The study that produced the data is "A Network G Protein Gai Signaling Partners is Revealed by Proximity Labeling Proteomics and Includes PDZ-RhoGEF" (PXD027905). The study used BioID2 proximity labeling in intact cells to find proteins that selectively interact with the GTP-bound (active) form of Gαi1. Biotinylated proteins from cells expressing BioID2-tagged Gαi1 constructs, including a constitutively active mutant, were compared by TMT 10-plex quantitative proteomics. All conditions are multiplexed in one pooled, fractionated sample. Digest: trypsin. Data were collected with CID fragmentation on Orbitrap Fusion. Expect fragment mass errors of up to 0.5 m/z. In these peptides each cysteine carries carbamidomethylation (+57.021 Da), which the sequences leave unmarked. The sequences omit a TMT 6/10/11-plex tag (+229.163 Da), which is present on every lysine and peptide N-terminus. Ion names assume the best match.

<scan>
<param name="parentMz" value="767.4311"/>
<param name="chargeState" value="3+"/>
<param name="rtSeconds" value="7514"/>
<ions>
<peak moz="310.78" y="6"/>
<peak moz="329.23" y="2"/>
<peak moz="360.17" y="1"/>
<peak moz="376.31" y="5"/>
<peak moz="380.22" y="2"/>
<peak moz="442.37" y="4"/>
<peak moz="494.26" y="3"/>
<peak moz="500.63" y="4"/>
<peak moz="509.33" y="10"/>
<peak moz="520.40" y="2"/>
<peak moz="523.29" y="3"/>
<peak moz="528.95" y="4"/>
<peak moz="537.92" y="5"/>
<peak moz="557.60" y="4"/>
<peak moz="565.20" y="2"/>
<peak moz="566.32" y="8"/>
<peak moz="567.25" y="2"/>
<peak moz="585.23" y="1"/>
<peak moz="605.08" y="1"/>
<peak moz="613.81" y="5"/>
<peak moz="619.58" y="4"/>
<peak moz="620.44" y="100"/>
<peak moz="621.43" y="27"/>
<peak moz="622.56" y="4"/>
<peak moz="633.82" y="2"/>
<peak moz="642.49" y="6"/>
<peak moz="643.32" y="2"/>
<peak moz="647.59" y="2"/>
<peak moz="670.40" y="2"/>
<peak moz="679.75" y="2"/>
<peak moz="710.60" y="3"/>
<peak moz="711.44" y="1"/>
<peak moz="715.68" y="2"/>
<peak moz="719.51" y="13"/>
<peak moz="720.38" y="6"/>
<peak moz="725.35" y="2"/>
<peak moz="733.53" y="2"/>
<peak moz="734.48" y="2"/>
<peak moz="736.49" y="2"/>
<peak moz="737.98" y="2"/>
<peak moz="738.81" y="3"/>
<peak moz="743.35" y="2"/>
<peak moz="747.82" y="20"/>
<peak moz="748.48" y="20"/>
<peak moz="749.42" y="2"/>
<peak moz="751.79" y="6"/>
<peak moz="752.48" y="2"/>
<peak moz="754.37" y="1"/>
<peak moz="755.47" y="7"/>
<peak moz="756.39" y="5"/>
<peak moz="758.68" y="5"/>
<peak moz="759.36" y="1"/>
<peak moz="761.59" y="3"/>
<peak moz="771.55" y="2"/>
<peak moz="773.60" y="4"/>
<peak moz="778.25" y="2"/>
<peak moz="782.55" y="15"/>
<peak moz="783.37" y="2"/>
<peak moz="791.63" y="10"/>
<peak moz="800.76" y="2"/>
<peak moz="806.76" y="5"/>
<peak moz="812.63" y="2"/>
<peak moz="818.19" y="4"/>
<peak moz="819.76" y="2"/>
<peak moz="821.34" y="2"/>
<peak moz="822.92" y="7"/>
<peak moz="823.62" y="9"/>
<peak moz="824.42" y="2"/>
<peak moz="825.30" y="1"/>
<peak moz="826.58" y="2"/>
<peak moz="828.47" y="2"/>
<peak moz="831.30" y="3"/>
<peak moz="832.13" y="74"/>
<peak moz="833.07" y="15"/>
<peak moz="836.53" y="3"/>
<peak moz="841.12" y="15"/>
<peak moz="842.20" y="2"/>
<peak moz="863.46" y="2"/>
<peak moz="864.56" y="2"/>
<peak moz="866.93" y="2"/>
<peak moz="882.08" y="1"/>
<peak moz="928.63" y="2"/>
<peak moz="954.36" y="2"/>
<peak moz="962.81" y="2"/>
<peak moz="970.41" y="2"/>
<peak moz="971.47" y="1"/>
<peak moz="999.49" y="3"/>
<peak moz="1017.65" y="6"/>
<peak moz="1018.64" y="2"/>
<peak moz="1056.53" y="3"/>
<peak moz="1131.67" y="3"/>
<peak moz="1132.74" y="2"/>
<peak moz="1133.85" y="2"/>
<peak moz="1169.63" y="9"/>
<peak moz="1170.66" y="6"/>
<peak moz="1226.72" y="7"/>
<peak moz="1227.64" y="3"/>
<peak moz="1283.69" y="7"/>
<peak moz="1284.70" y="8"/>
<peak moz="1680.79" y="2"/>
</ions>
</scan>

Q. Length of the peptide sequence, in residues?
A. Length: 23 residues.

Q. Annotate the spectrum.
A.
- 376.31: y1
- 523.29: y2
- 620.44: y3
- 310.78: y3²⁺
- 719.51: y4
- 863.46: y6
- 1017.65: y8
- 509.33: y8²⁺
- 537.92: y9²⁺
- 1131.67: y10
- 566.32: y10²⁺
- 442.37: b2
- 999.49: b11
- 1056.53: b12
- 1169.63: b13
- 1226.72: b14
- 1283.69: b15
- 747.82: b18²⁺
- 791.63: b19²⁺
- 1680.79: b20
- 841.12: b20²⁺
- 1284.70: y12-NH3
- 710.60: b17-H2O²⁺
- 782.55: b19-H2O²⁺
- 832.13: b20-H2O²⁺
- 621.43: y3+i
- 720.38: y4+i
- 1018.64: y8+i
- 1132.74: y10+i
- 1170.66: b13+i
- 1227.64: b14+i

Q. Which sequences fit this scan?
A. VLGGGGTGGGGGLGGPGGSVPFK, probability 0.99